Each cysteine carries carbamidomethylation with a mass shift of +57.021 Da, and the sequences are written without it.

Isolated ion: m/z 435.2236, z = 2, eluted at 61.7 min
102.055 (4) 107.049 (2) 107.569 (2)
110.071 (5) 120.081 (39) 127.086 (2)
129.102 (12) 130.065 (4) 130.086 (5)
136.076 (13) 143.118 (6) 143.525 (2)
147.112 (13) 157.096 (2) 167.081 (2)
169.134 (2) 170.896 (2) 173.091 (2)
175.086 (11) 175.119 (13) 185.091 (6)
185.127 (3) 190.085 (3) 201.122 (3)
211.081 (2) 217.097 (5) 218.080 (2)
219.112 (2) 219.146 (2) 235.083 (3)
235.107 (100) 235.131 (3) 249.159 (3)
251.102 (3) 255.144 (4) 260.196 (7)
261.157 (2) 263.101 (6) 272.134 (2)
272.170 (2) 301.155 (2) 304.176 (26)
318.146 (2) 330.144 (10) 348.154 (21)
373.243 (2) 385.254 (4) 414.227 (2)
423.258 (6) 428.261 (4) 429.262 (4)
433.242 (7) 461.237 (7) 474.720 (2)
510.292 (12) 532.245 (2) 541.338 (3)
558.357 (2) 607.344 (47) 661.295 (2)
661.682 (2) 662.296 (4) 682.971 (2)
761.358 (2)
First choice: DFPSYIK
P(correct): 98%
Modifications: none
Precursor mass error: -0.5 ppm
Explained intensity: 70%
Bonds covered: 5 of 6
From protein: Alpha-1,4 glucan phosphorylase (AXG93_4145s1050, A0A176WM91)
Protein positions: 891-897
Protein's organism: Marchantia polymorpha
Neutral mass: 868.433 Da
Residues the ladder does not order: D1-F2
Labelled peaks: 120.081 imm(F); 129.102 y1-H2O+; 130.086 y1-NH3+; 136.076 imm(Y); 147.112 y1+; 157.096 internal PS-CO; 167.081 internal PS-H2O; 185.091 internal PS; 235.107 a2+; 251.102 internal SY; 260.196 y2+; 263.101 b2+; 304.176 y5++; 330.144 internal PSY-H2O; 348.154 internal PSY; 423.258 y3+; 461.237 internal PSYI; 510.292 y4+; 607.344 y5+

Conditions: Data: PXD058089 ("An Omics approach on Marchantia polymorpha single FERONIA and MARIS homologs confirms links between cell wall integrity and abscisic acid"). Organism: Marchantia polymorpha. Recorded for this sample: run type: fraction series; material: thallus with rhizoids; pooled conditions: Tak-1, Tak-2, Mpfer-1, Mpmri-1; extract: strong cation exchange fractionation; fraction: SCX fraction 8. The proteins were cleaved with trypsin. Recorded with HCD fragmentation (instrument: Q Exactive Plus).